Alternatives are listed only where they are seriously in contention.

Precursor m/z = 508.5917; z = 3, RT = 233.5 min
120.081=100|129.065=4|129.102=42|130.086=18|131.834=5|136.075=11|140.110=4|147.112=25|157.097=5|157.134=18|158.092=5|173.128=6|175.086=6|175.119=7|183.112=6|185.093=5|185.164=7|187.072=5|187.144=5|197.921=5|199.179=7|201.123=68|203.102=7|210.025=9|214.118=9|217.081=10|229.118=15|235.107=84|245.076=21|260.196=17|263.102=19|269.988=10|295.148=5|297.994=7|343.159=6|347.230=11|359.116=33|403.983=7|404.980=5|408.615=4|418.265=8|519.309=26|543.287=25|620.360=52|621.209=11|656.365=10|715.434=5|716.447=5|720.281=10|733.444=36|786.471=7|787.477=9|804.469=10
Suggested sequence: DFDENVALTTASLK
Probability correct: 99%
Precursor error: +1.2 ppm | Share of listed intensity explained: 73% | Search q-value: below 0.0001 | Protein match: Caveolin (TRIADDRAFT_56887, B3RWV2) | Protein positions: 162-175 | Observed mass: 1522.753 Da | Stretches of unproven order: D1-F2, D3-N5
Assignments: 120.081 = imm F, 235.107 = a2, 201.123 = y4-NH3++, 620.360 = y6, 129.102 = y1-H2O, 733.444 = y7, 359.116 = int. DEN, 519.309 = y5, 147.112 = y1, 245.076 = int. DE, 263.102 = b2, 130.086 = y1-NH3, 260.196 = y2, 621.209 = b5, 347.230 = y3, 720.281 = b6, 217.081 = int. DE-CO, 214.118 = int. NV, 418.265 = y4, 786.471 = y8-H2O, 203.102 = int. TT, 343.159 = int. ENV, 185.093 = int. TT-H2O, 715.434 = y7-H2O

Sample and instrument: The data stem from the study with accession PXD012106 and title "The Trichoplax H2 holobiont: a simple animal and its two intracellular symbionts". Sampled organism(s): Trichoplax sp. H2. The sample: material: whole animals. The sample was digested using trypsin. Fragmentation by HCD; spectra measured on Q Exactive.